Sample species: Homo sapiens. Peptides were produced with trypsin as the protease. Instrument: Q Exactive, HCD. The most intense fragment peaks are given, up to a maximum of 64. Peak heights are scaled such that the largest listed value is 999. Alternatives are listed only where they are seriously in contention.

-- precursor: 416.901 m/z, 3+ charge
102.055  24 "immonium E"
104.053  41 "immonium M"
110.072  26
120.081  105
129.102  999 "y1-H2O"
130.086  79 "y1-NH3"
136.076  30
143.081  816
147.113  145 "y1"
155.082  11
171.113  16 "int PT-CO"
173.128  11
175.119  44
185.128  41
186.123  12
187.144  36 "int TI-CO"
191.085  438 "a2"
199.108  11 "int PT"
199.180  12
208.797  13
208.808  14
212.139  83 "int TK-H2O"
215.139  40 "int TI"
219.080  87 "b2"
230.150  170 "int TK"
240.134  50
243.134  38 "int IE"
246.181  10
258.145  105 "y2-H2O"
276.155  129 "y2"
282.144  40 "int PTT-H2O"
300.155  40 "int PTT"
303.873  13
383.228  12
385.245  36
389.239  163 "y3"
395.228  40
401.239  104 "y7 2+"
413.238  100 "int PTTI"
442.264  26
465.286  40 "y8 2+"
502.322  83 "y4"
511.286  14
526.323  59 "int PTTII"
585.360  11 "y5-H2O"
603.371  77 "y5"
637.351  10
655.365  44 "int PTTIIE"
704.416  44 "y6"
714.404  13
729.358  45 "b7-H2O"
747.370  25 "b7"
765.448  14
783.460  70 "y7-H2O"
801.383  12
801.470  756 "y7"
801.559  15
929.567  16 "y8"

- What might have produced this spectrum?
  1) SMTKPTTIIEK 0.99

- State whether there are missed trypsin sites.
  It has none.

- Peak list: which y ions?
  y1, y2, y3, y4, y5, y6, y7 and y8.